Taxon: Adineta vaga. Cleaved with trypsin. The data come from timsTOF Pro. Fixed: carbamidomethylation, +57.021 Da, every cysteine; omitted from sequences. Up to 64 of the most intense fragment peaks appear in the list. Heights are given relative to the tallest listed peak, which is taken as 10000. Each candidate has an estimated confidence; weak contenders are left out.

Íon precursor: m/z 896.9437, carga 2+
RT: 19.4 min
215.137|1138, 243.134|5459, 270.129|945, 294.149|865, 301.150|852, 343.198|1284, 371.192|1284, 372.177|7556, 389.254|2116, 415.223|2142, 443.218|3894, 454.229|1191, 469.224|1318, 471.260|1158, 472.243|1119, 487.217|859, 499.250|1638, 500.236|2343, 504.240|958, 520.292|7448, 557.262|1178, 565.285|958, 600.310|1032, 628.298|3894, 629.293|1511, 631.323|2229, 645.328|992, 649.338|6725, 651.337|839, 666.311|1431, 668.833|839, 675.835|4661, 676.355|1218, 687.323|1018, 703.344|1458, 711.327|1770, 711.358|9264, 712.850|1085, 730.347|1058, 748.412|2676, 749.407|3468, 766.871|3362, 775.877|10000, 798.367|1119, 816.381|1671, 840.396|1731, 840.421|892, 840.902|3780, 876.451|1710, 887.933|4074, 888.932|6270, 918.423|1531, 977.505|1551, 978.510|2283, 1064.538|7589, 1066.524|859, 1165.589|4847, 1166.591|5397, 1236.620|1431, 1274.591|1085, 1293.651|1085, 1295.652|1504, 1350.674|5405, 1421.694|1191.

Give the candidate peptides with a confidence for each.
LEEAGGATSTQVEMNKK, probability 99%

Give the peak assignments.
a2 = 215.137, b2 = 243.134, b3 = 372.177, y3 = 389.254, b4 = 443.218, a5 = 472.243, b5 = 500.236, y4 = 520.292, b6 = 557.262, b7 = 628.298, y5-H2O = 631.323, y5 = 649.338, y13++ = 675.835, b8-H2O = 711.327, y14++ = 711.358, y6 = 748.412, y15-H2O++ = 766.871, y15++ = 775.877, b9-H2O = 798.367, b9 = 816.381, y16++ = 840.396, y7 = 876.451, parent-H2O++ = 887.933, y8 = 977.505, y9 = 1064.538, y10 = 1165.589, y10 isotope = 1166.591, y11 = 1236.620, y12 = 1293.651, y13 = 1350.674, y14 = 1421.694

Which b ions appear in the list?
b2, b3, b4, b5, b6, b7 and b9.

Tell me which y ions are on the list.
y3, y4, y5, y6, y7, y8, y9, y10, y11, y12, y13, y14, y15 and y16.